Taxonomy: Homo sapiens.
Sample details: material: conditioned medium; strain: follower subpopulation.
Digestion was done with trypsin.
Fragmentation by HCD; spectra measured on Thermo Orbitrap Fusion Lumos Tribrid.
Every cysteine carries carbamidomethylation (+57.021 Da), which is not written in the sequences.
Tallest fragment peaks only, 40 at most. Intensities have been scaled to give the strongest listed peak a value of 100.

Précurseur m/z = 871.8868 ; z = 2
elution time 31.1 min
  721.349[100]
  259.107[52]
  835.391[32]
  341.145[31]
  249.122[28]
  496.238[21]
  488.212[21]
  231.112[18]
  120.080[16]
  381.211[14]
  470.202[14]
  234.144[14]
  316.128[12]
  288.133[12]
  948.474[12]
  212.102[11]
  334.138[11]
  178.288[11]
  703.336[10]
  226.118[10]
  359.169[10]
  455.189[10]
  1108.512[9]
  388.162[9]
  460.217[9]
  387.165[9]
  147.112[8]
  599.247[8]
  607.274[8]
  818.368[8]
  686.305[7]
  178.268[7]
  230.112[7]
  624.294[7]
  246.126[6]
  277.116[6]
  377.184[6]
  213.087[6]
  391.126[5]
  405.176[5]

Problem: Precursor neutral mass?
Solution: Take the m/z, subtract 1.00728, multiply what remains by 2, and you get 1741.759 Da.

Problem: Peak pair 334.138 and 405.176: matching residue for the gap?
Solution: The interval measures 71.038 and matches alanine (A), residue mass 71.037.

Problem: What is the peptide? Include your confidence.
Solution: EFGATECINPQDFSK 0.99

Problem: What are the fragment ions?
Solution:
ion	m/z
imm F	120.080
y(1)	147.112
int. NP	212.102
int. PQ	226.118
int. GAT	230.112
y(2)	234.144
a(2)	249.122
b(2)-H2O	259.107
b(2)	277.116
b(3)-H2O	316.128
b(3)	334.138
int. PQD	341.145
y(3)	381.211
b(4)-H2O	387.165
int. CIN	388.162
int. TEC	391.126
b(4)	405.176
int. NPQD	455.189
b(5)-H2O	488.212
y(4)	496.238
y(5)-NH3	607.274
y(5)	624.294
y(6)-H2O	703.336
y(6)	721.349
y(7)-NH3	818.368
y(7)	835.391
y(8)	948.474
y(9)	1108.512

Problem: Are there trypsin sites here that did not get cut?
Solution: No.

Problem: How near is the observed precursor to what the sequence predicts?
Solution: Using the theoretical m/z of 871.8882, one obtains an error of -1.6 ppm.

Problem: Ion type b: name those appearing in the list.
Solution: b2, b3 and b4.